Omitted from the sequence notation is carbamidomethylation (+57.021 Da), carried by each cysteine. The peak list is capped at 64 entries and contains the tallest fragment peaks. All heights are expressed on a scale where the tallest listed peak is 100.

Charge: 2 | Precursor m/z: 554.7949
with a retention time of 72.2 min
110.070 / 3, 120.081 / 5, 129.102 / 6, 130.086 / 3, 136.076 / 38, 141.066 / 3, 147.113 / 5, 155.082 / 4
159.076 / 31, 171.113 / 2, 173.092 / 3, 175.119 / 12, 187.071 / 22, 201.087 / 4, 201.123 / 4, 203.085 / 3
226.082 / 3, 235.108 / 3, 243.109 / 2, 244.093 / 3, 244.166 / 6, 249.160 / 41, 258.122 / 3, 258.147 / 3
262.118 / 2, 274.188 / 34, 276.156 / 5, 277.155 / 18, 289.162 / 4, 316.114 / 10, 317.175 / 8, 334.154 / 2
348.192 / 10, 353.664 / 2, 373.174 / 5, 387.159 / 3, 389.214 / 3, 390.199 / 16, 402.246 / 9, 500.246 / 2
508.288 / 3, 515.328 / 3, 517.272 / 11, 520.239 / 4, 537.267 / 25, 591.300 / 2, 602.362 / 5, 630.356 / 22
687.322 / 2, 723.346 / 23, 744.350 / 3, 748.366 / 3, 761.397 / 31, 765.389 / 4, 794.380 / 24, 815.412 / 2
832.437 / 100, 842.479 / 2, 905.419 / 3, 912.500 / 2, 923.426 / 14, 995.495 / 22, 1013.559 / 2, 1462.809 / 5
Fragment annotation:
ion	m/z
Imm-Y	136.076
y1	175.119
int AM	203.085
int YA	235.108
int QD	244.093
a2	249.160
y2	274.188
b2	277.155
b3	348.192
y3	389.214
y4-NH3	500.246
y4	517.272
y5	630.356
y6	761.397
y7-NH3	815.412
y7	832.437
y8	995.495
Assignment: LYAMLQDVR
Probability: 0.99
Molecular formula: C49H81N13O14S
Calculated mass: 1107.5747 Da
Bond coverage: 8 of 8
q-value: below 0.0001
Measured neutral mass: 1107.575 Da

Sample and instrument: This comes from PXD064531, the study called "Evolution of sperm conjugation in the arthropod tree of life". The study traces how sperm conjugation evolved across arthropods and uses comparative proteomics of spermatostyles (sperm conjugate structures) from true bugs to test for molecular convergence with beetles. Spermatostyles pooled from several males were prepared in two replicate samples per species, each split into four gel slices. The sample: organism: Cuerna striata; material: spermatostyles (pooled from several males); extract: SDS-PAGE gel slice, in-gel tryptic digest; fraction: gel slice 2. enzyme=trypsin. Note that the instrument was Orbitrap Fusion Lumos.